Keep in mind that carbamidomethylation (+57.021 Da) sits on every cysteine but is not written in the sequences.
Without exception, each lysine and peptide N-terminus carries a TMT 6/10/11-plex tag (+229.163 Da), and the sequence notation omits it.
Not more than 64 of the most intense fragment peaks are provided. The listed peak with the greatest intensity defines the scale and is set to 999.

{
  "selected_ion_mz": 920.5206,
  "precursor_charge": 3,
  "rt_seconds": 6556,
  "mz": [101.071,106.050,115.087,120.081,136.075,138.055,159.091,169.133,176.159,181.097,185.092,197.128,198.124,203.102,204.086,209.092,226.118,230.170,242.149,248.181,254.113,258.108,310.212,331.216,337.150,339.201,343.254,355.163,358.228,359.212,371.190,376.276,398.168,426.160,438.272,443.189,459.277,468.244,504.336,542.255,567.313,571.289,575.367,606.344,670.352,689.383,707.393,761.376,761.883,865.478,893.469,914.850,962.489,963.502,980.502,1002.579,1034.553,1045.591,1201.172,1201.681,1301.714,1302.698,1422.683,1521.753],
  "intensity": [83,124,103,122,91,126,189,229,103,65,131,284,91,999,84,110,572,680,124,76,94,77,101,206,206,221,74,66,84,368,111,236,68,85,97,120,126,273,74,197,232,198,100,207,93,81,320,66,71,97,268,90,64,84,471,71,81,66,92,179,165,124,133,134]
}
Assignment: EPDVSPELKNEFVEIAQK
How sure: 90%
Molecular formula: C116[13C]12H206N25[15N]3O38
Calculated monoisotopic mass: 2758.5361 Da
Error: +1.4 ppm
Matched intensity: 25%
Neutral mass: 2758.540 Da
Residues the ladder does not order: P2-D3, S5-I15
Interpreted peaks: imm(Q) = 101.071 | imm(F) = 120.081 | tag ion = 230.170 | a(1) = 331.216 | b(1) = 359.212 | y(1) = 376.276 | y(2) = 504.336 | b(3) = 571.289 | y(3) = 575.367 | b(4) = 670.352 | precursor-NH3 3+ = 914.850 | b(13)-NH3 2+ = 963.502 | y(14) 2+ = 1045.591 | y(17) 2+ = 1201.172 | y(17) 2+ isotope = 1201.681

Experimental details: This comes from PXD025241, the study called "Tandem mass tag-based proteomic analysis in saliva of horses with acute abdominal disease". Sample origin: Equus caballus. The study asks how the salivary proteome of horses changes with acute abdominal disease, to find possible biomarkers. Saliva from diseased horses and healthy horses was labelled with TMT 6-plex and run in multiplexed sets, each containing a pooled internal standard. The sample: material: saliva; mixed conditions: acute abdominal disease and healthy horses with pooled internal standard. Proteins were proteolysed with trypsin. Instrument for these spectra: Q Exactive Plus.